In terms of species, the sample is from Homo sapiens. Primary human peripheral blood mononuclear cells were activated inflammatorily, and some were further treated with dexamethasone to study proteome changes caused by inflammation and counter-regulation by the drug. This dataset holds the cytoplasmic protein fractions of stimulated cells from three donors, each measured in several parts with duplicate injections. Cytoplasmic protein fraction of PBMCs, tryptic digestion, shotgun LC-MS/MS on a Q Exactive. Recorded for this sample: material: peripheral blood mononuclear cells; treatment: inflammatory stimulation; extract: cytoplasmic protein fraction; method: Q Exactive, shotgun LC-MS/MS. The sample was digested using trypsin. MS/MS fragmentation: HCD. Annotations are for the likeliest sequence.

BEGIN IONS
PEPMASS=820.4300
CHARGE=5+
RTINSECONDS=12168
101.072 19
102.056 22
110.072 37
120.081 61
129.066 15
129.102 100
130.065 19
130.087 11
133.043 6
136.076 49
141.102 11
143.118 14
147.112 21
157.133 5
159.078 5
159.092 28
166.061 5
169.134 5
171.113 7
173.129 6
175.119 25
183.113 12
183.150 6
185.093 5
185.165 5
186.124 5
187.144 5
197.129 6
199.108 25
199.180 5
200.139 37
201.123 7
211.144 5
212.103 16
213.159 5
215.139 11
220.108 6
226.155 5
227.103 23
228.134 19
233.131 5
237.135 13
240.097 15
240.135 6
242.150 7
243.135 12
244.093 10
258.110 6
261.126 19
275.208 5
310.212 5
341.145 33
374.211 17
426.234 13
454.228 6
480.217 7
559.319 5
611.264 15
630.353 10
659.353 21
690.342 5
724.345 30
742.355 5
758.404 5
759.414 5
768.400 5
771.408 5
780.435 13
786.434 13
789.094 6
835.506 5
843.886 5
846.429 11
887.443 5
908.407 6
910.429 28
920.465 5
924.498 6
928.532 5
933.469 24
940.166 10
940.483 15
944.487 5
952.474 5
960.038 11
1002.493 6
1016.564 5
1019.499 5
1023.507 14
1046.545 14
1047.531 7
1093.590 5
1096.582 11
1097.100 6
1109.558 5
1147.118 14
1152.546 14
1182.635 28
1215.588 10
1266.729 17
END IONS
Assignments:
- 147.112: y1
- 275.208: y2
- 835.506: y7
- 1093.590: y9
- 960.038: y16²⁺
- 1016.564: y17²⁺
- 1096.582: y18²⁺
- 1147.118: y19²⁺
- 1182.635: y20²⁺
- 228.134: b2
- 480.217: b4
- 611.264: b5
- 724.345: b6
- 910.429: b7
- 1023.507: b8
- 1152.546: b9
- 129.102: y1-H2O
- 130.087: y1-NH3
- 200.139: a2
- 341.145: int PEN
- 454.228: int PENI
- 101.072: imm. Q
- 102.056: imm. E
- 110.072: imm. H
- 133.043: imm. C(cam)
- 136.076: imm. Y
- 159.092: imm. W
Best candidate: NIDHMLWLEQPENIATC[Carbamidomethyl]IALRPYPKEEVGQYLKK selected as M+1
ID confidence: strong, 85%
Mods: carbamidomethylation on C17
Chemical formula: C185H290N48O53S2
Calculated mass: 4096.0914 Da
Cleavages seen: 16 of 33
Species: Homo sapiens
Precursor neutral mass: 4097.114 Da (M+1 peak)
Residues the ladder does not order: N1-I2, D3-H4, Q10-I14, A19-K25, V28-L32